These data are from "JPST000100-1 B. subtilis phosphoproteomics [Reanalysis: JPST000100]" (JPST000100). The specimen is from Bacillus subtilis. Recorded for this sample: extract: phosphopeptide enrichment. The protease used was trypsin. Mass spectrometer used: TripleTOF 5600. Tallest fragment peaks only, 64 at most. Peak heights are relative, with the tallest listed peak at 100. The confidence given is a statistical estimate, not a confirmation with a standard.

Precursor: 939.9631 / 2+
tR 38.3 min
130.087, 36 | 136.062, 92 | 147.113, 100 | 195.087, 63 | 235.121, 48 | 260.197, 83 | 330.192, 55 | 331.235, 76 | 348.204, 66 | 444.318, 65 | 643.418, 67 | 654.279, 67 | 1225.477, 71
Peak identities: y1 +K (147.113), y2 +L (260.197), y3 +A (331.235), y4 +L (444.318), y6 +AQ (643.418), b3 +LPH (348.204), b12^2 (654.279), y1-NH3 (130.087), b3-H2O (330.192), internal HG (195.087), internal PH (235.121)
Proposed sequence: LPHGTQQDEDDAQLALK
ID confidence: 0.90
Modified residues: none
Formula: C79H127N23O30
Theoretical neutral mass: 1877.9119 Da
Precursor error: -0.1 ppm
Bond coverage: 7 of 16